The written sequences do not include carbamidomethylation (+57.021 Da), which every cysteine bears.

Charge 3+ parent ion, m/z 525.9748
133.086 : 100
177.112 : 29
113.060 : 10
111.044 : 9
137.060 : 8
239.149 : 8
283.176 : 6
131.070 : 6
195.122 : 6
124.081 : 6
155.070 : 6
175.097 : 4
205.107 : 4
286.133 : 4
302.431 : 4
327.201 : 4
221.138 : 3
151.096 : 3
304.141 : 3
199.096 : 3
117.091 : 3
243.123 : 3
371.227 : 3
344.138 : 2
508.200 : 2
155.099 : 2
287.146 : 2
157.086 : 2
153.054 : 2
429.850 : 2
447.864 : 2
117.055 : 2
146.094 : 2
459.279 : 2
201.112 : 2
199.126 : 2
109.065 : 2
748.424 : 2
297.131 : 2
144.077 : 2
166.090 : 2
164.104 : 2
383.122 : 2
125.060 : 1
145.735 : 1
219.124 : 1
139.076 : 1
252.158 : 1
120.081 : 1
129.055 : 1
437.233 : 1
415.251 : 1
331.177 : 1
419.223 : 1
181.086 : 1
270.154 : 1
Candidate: unassigned

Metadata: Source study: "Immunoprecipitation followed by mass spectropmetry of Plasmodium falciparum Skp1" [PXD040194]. Organism of origin: Plasmodium falciparum 3D7. The proteins underwent trypsin digestion. Spectra were acquired by HCD fragmentation; the instrument was Q Exactive HF.